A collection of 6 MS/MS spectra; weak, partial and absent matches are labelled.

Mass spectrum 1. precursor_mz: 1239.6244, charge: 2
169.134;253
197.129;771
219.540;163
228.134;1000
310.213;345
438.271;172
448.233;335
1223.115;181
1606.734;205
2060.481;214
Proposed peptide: LNIPVISAGM(+15.99)DTVTESAMAIAMAR (prob. 30%) / LNIPVISAGMDTVTESAM(+15.99)AIAMAR (prob. 25%)
Fragment ions under the best match: {"internal PV-CO": 169.13, "internal PV": 197.13, "b_2+": 228.13, "internal IPV": 310.21, "b_4+": 438.27, "y_4+": 448.23}

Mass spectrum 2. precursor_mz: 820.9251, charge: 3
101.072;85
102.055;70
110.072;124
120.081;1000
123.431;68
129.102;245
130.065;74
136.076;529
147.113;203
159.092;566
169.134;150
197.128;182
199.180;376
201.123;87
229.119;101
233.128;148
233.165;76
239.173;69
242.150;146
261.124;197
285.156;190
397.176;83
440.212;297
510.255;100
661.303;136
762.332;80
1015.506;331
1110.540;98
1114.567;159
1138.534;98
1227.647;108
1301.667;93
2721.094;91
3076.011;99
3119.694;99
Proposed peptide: no peptide assigned

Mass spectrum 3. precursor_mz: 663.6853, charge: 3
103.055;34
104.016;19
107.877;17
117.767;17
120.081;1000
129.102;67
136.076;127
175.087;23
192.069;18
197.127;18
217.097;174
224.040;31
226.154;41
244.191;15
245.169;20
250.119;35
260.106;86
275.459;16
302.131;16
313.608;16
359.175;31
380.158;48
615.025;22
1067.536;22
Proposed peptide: no confident match

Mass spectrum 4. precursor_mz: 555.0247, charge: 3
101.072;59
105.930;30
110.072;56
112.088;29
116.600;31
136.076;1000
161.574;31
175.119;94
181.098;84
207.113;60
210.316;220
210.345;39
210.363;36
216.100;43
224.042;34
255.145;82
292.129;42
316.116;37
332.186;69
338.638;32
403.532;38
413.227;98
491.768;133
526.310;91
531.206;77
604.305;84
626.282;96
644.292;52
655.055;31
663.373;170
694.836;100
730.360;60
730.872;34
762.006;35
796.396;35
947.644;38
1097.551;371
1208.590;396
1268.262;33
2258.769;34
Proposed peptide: no reliable match

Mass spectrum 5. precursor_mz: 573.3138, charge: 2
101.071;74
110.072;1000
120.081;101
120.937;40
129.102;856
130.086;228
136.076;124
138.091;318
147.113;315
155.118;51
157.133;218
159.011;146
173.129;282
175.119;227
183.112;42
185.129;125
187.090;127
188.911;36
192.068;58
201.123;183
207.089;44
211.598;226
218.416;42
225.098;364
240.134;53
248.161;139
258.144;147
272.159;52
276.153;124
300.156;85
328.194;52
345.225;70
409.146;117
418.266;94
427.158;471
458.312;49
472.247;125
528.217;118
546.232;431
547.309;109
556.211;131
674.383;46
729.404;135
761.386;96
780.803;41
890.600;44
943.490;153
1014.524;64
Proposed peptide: none found

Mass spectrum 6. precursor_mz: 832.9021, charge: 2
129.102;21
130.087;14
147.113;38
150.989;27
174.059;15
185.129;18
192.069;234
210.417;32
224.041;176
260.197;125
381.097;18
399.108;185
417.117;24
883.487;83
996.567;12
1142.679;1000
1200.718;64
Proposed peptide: no peptide assigned

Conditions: Derived from Bacillus subtilis subsp. subtilis str. 168. Protease: trypsin. Instrument = Q Exactive.